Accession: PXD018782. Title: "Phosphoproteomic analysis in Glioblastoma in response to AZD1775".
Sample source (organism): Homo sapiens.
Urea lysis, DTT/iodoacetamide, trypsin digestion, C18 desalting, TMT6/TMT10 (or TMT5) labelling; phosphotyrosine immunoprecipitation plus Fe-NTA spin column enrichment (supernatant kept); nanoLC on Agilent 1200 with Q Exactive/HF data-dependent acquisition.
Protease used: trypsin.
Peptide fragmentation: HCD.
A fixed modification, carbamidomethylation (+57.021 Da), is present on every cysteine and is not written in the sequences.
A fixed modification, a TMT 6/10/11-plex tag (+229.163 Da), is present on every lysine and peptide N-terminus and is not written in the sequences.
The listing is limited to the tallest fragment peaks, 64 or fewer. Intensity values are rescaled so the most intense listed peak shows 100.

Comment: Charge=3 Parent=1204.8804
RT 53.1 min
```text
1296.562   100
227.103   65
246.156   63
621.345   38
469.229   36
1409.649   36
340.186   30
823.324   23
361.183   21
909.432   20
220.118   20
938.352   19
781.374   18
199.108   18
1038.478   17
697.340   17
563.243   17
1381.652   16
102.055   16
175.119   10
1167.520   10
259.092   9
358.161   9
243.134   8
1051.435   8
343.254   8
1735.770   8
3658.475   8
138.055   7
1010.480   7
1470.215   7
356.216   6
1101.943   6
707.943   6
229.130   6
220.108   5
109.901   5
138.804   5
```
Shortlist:
1) LYDCQEEEIPELEIDVDELLDMESDDAR (99%)
Formula: C149[13C]4H239N34[15N]O61S2; Matched intensity: 91%; Bonds covered: 16 of 27; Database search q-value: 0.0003; Source protein: Protein phosphatase 1 regulatory subunit 14B (PPP1R14B, Q96C90); Residues: 82-109; Protein's organism: Homo sapiens; Neutral mass: 3611.619 Da
Marked peaks:
```text
1296.562   100 b8
227.103   65 int PE
246.156   63 y2
621.345   38 b3
469.229   36 int EEIP
1409.649   36 b9
340.186   30 int EIP
823.324   23 y7
361.183   21 y3
909.432   20 b5
220.118   20 none
938.352   19 y8
781.374   18 b4
199.108   18 int PE-CO
1038.478   17 b6
697.340   17 int PELEID
563.243   17 y5
1381.652   16 a9
102.055   16 imm(E)
175.119   10 y1
1167.520   10 b7
259.092   9 int EE
358.161   9 int EID
243.134   8 int EI
1051.435   8 y9
343.254   8 b1
1735.770   8 y15
3658.475   8 none
138.055   7 none
1010.480   7 a6
1470.215   7 none
356.216   6 int LEI
1101.943   6 none
707.943   6 none
229.130   6 y2-NH3
220.108   5 none
109.901   5 none
138.804   5 none
```